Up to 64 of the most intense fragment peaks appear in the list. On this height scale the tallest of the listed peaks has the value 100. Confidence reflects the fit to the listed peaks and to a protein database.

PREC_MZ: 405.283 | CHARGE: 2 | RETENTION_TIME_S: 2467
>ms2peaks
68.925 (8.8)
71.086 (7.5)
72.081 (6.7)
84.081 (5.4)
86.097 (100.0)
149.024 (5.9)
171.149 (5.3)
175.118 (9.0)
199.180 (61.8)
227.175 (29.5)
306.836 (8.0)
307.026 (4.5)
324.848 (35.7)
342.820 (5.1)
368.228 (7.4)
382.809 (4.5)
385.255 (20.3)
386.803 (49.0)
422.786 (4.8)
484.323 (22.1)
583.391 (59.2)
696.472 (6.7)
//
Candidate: LLVVPLR (99%)
Chemical formula: C39H72N10O8
Share of listed intensity explained: 69%
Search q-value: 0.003
Protein: Cysteine protease ATG4A (atg4a, Q6GPU1)
Residues: 224-230
Neutral mass: 808.551 Da
Stretches of unproven order: P5-L6
Fragment annotation:
y1	175.118
y3	385.255
y4	484.323
y5	583.391
y6	696.472
b2	227.175
y3-NH3	368.228
a2	199.180
Imm-V	72.081
Imm-L/I	86.097

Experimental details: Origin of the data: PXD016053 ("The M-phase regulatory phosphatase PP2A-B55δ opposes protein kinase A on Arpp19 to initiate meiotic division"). Source species: Xenopus laevis. The peptides result from digestion with trypsin. The mass spectrometer used for acquisition was Q Exactive Plus.